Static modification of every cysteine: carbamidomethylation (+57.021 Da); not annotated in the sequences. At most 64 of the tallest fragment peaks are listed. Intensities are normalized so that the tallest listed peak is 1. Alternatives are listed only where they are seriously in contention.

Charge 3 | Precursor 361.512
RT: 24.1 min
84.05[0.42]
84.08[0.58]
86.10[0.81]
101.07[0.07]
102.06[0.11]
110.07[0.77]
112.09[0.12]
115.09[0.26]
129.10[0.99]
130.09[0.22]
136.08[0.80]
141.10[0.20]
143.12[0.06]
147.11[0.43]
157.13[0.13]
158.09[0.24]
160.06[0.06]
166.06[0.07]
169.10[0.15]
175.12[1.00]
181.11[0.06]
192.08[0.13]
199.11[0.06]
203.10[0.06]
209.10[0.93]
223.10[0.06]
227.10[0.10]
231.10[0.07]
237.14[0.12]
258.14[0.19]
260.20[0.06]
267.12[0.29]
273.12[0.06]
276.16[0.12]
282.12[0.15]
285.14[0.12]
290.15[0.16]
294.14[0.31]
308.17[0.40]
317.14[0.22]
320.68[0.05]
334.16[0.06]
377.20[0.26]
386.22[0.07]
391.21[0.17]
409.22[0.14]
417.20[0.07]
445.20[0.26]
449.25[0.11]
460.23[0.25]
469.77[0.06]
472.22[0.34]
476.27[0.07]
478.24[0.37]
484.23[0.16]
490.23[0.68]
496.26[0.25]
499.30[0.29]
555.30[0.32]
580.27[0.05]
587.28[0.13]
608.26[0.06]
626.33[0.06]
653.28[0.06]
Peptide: AHVTSPEADR, probability 99%
PTMs: none; Theoretical neutral mass: 1081.5152 Da; Share of listed intensity explained: 44%; Cleavages seen: 7 of 9; Precursor neutral mass: 1081.514 Da
Ions assigned: {"175.12": "y1", "290.15": "y2", "490.23": "y4", "587.28": "y5", "294.14": "y5^2", "209.10": "b2", "308.17": "b3", "409.22": "b4", "496.26": "b5", "158.09": "y1-NH3", "273.12": "y2-NH3", "472.22": "y4-H2O", "285.14": "y5-H2O^2", "391.21": "b4-H2O", "478.24": "b5-H2O", "181.11": "a2", "84.05": "imm(E-H2O)", "102.06": "imm(E)", "110.07": "imm(H)", "112.09": "imm(R-NH3)"}

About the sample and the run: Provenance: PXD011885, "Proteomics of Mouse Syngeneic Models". The sample was prepared from Mus musculus. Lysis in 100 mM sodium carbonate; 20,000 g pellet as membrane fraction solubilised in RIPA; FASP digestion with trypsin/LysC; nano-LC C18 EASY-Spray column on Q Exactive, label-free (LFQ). Protease: trypsin. Instrument: Q Exactive; fragmentation: HCD.